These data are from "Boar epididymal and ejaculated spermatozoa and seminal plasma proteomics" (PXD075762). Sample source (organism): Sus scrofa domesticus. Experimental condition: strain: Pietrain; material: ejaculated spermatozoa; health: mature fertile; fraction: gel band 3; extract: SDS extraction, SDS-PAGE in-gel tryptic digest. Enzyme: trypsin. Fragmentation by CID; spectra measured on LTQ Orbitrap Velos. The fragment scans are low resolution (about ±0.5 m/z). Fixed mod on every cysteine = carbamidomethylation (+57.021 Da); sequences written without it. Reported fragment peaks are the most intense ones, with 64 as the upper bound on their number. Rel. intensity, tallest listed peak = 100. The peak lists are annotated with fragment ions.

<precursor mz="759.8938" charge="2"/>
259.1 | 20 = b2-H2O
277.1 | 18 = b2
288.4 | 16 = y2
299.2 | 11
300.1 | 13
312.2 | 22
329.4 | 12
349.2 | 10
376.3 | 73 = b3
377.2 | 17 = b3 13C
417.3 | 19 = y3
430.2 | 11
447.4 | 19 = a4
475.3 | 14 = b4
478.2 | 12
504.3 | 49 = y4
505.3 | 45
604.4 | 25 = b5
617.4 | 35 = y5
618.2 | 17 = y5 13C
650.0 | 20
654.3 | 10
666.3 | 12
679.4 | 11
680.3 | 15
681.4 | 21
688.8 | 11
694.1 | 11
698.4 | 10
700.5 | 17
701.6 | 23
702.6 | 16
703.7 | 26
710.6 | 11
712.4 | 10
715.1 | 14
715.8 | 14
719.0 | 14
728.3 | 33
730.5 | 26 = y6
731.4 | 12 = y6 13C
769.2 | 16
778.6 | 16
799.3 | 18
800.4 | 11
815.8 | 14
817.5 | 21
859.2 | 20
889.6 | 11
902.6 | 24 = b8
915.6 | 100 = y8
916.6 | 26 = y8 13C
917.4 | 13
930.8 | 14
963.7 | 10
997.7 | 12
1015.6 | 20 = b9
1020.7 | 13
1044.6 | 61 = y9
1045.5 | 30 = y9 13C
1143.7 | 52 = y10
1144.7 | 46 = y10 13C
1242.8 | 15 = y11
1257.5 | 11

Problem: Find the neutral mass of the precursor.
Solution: Evaluating 2 × (m/z − 1.00728) gives 1517.773 Da.

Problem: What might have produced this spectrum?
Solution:
1) M[Oxidation]EVVEGQLLSEIR (confident)